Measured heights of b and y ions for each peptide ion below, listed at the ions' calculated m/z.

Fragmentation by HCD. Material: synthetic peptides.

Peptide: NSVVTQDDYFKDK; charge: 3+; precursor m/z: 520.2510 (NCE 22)
1159.527/0.01 <y9>
1058.479/0.01 <y8>
930.420/0.02 <y7>
815.393/0.01 <y6>
722.851/0.20 <y12²⁺>
700.366/0.02 <y5>
679.335/0.62 <y11²⁺>
629.801/1.00 <y10²⁺>
580.267/0.45 <y9²⁺>
537.303/0.02 <y4>
529.743/0.08 <y8²⁺>
465.714/0.02 <y7²⁺>
408.200/0.03 <y6²⁺>
400.219/0.03 <b4>
350.687/0.01 <y5²⁺>
301.151/0.16 <b3>
262.140/0.01 <y2>
202.082/0.22 <b2>
147.113/0.01 <y1>

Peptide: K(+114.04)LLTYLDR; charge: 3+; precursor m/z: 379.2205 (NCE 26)
780.425/0.09 <y6>
733.424/0.07 <b5>
667.341/1.00 <y5>
570.361/0.12 <b4>
566.293/0.79 <y4>
469.313/0.34 <b3>
403.230/1.00 <y3>
356.229/0.37 <b2>
334.174/0.07 <y5²⁺>
290.146/0.36 <y2>
283.650/0.07 <y4²⁺>
175.119/0.35 <y1>

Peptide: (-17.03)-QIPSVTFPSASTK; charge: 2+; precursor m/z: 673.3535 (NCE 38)
1024.531/0.14 <y10>
937.499/0.09 <y9>
838.430/0.33 <y8>
737.383/0.27 <y7>
590.314/1.00 <y6>
561.295/0.01 <y11²⁺>
493.262/0.08 <y5>
409.208/0.03 <b4>
406.230/0.11 <y4>
335.193/0.19 <y3>
322.176/0.07 <b3>
295.661/0.01 <y6²⁺>
248.160/0.08 <y2>
225.123/0.03 <b2>
147.113/0.10 <y1>

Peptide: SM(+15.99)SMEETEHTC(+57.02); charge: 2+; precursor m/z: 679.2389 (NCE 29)
1123.403/1.00 <y9>
1078.382/0.02 <b9>
1036.371/0.25 <y8>
905.331/0.42 <y7>
776.288/0.25 <y6>
647.245/0.42 <y5>
635.723/0.06 <y10²⁺>
582.190/0.06 <b5>
546.198/0.08 <y4>
453.147/0.05 <b4>
417.155/0.21 <y3>
322.107/0.27 <b3>
280.096/0.09 <y2>
235.075/0.65 <b2>
179.048/0.07 <y1>

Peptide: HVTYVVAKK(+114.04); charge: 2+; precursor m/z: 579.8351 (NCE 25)
1021.604/0.14 <y8>
922.536/1.00 <y7>
898.515/0.06 <b8>
821.488/0.13 <y6>
770.420/0.08 <b7>
699.382/0.08 <b6>
658.425/0.08 <y5>
600.314/0.09 <b5>
559.356/0.09 <y4>
501.246/0.04 <b4>
460.288/0.11 <y3>
389.251/0.09 <y2>
338.182/0.07 <b3>
261.156/0.16 <y1>
237.135/0.73 <b2>

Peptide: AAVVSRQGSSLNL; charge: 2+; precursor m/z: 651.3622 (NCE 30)
1170.623/0.11 <b12>
1159.643/0.13 <y11>
1060.575/0.52 <y10>
1056.580/0.91 <b11>
961.506/0.74 <y9>
943.496/0.60 <b10>
874.474/0.19 <y8>
856.464/0.30 <b9>
769.432/0.25 <b8>
712.410/0.19 <b7>
585.815/0.22 <b12²⁺>
584.352/0.30 <b6>
472.251/0.06 <b10²⁺>
359.229/0.06 <y3>
341.218/0.16 <b4>
246.145/0.78 <y2>
242.150/1.00 <b3>
143.081/0.34 <b2>
132.102/0.37 <y1>

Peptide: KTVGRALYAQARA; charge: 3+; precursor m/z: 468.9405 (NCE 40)
863.473/0.12 <y8>
792.436/0.10 <y7>
679.352/0.19 <y6>
638.860/1.00 <y12²⁺>
588.336/0.44 <y11²⁺>
580.333/0.02 <b11²⁺>
538.802/0.13 <y10²⁺>
516.289/0.14 <y5>
445.252/0.09 <y4>
317.193/0.04 <y3>
246.156/0.03 <y2>

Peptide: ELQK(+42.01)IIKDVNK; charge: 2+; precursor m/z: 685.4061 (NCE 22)
1223.699/0.57 <b10>
1127.678/0.16 <y9>
1109.656/0.92 <b9>
1010.588/0.99 <b8>
999.620/0.50 <y8>
895.561/0.11 <b7>
829.514/0.58 <y7>
767.466/0.38 <b6>
716.430/0.69 <y6>
654.382/0.59 <b5>
620.885/0.55 <y10²⁺>
603.346/0.54 <y5>
564.343/1.00 <y9²⁺>
541.298/0.40 <b4>
505.798/0.11 <b8²⁺>
500.314/0.15 <y8²⁺>
475.251/0.56 <y4>
360.224/0.85 <y3>
261.156/0.82 <y2>
243.134/0.11 <b2>
147.113/0.59 <y1>